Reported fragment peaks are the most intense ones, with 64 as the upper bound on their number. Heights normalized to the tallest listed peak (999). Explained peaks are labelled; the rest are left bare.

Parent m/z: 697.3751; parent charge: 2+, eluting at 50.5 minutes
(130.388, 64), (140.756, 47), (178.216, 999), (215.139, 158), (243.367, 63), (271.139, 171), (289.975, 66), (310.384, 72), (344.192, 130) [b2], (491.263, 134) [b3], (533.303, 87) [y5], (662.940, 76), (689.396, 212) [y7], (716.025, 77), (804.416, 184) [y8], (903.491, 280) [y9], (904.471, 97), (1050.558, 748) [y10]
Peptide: TK(gg)FVDGVSTVAR, probability 0.90
Mods: a diglycine remnant of ubiquitin on K2
Calculated mass: 1392.7361 Da
Precursor error: -0.3 ppm
Explained intensity: 48%
Backbone bonds with an ion: 5 of 11
Protein: Structural maintenance of chromosomes protein 2 (SMC2, O95347)
Protein positions: 1159-1170
Precursor neutral mass: 1392.736 Da

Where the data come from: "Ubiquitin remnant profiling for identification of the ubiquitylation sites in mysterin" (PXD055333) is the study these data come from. The sample analysed here came from Homo sapiens. Sample details: strain: HEK293T; material: cells; genotype: mysterin wild type overexpression; extract: K-ε-GG ubiquitin remnant peptide enrichment. The sample was digested using trypsin. Mass spectrometer Orbitrap Fusion Lumos, fragmentation HCD.